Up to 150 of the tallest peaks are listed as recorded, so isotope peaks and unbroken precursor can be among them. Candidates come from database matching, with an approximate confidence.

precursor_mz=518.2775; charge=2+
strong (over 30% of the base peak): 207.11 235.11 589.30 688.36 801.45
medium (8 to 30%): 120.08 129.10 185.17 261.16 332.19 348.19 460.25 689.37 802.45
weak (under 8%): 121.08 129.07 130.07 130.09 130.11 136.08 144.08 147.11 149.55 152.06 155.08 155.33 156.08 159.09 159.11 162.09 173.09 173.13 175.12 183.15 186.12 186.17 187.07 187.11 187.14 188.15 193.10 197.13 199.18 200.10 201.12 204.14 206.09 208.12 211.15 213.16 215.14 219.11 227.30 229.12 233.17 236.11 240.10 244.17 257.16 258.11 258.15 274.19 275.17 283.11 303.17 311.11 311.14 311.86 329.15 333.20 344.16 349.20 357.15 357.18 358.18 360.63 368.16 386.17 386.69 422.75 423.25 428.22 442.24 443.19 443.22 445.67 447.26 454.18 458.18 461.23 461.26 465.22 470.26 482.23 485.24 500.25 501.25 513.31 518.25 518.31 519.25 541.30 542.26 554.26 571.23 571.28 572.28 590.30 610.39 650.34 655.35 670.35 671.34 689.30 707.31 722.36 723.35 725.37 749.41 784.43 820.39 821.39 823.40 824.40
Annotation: 147.11 y1+ +K | 204.14 y2+ +G | 261.16 y3+ +G | 332.19 y4+ +A | 460.25 y5+ +Q | 589.30 y6+ +E | 688.36 y7+ +V | 801.45 y8+ +I | 235.11 b2+ +SF | 348.19 b3+ +I | 447.26 b4+ +V | 129.10 y1-H2O+ | 130.09 y1-NH3+ | 186.12 y2-H2O+ | 187.11 y2-NH3+ | 443.22 y5-NH3+ | 571.28 y6-H2O+ | 670.35 y7-H2O+ | 671.34 y7-NH3+ | 784.43 y8-NH3+ | 207.11 a2+ | 129.07 internal AG | 185.17 internal IV-CO | 200.10 internal QA | 201.12 internal VE-CO | 213.16 internal IV | 229.12 internal VE | 240.10 internal EQ-H2O | 258.11 internal EQ | 311.14 internal EQA-H2O | 329.15 internal EQA | 357.18 internal VEQ | 386.17 internal EQAG | 428.22 internal VEQA | 470.26 internal IVEQ | 120.08 immonium F | 121.08 immonium F isotope | 130.11 y1-H2O+ isotope | 186.17 internal IV-CO isotope | 208.12 a2+ isotope | 236.11 b2+ isotope | 333.20 y4+ isotope | 349.20 b3+ isotope | 358.18 internal VEQ isotope | 572.28 y6-H2O+ isotope | 590.30 y6+ isotope | 689.37 y7+ isotope | 802.45 y8+ isotope
Interpretation: SFIVEQAGGK - very high, 99%
Molecular formula: C46H74N12O15
Calculated mass: 1034.5397 Da
Precursor error: +0.8 ppm
Explained intensity: 80%
Bond coverage: 8 of 9
Observed mass: 1034.540 Da
Order taken from the database: S1-F2

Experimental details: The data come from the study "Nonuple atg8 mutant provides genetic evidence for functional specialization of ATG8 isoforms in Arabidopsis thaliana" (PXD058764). This sample is of Arabidopsis thaliana origin. The proteins had been digested by trypsin. Measured on Orbitrap Exploris 480 (HCD).